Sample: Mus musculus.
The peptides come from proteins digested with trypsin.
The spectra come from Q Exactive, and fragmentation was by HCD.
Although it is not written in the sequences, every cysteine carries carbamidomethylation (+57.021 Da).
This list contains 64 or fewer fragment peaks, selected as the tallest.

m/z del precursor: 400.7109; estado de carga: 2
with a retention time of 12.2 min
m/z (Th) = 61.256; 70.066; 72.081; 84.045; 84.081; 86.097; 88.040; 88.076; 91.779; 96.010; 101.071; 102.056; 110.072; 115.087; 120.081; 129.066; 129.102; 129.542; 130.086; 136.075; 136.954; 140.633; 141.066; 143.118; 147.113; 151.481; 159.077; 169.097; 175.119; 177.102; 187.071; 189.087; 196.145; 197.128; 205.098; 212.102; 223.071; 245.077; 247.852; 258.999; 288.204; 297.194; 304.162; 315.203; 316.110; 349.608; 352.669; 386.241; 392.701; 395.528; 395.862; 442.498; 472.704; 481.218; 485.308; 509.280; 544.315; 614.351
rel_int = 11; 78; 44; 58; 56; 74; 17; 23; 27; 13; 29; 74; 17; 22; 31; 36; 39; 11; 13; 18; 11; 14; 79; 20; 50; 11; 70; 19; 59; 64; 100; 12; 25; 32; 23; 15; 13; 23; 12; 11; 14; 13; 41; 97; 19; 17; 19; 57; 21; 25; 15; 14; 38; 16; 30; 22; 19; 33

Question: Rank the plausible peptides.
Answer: ADEVAPAK
Probability: 0.99

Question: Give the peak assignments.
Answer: y(1)+ 147.113, y(3)+ 315.203, y(4)+ 386.241, y(5)+ 485.308, y(6)+ 614.351, b(2)+ 187.071, b(3)+ 316.110, y(1)-H2O+ 129.102, y(1)-NH3+ 130.086, y(3)-H2O+ 297.194, a(2)+ 159.077, immonium P 70.066, immonium V 72.081, immonium E-H2O 84.045, immonium K-NH3 84.081, immonium D 88.040, immonium E 102.056

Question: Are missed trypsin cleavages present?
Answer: No missed cleavages.

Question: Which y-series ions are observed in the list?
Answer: y1, y3, y4, y5 and y6.

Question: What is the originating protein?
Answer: ATP-citrate synthase (Acly, Q91V92), residues 461 to 468.